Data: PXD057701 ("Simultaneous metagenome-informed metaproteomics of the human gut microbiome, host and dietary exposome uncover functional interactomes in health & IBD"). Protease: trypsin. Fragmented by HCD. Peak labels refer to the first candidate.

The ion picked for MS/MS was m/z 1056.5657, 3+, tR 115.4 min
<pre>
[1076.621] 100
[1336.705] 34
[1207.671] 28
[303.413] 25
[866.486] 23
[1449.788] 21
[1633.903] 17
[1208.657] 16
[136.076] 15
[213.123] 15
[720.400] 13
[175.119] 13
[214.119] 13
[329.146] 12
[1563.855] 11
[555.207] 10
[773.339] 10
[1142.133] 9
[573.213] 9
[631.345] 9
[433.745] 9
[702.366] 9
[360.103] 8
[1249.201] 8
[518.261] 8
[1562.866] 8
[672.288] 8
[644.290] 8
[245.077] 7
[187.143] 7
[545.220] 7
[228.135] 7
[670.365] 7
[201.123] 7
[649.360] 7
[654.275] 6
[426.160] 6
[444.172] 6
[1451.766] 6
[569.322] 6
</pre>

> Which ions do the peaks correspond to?
- 136.076: immonium Y
- 175.119: y1
- 201.123: int VT
- 214.119: b3
- 245.077: int DE
- 329.146: b4
- 360.103: int DDE
- 426.160: b5-18
- 433.745: y8(2+)
- 444.172: b5
- 545.220: a6
- 555.207: b6-18
- 569.322: y5
- 573.213: b6
- 644.290: a7
- 654.275: b7-18
- 670.365: y6
- 672.288: b7
- 773.339: b8
- 866.486: y8
- 1076.621: y10
- 1207.671: y11
- 1336.705: y12
- 1449.788: y13
- 1562.866: y14
- 1633.903: y15

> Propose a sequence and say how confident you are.
GGVDDEVTLSAYITIALLEMPLPVTHSAVR (99%)

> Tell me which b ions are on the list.
b3, b4, b5, b6, b7 and b8.

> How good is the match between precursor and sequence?
Expected m/z 1056.5601; deviation +5.3 ppm.

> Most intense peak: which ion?
The ion y10 gives the peak at m/z 1076.621; it corresponds to the last 10 residues (PLPVTHSAVR), charge 1+.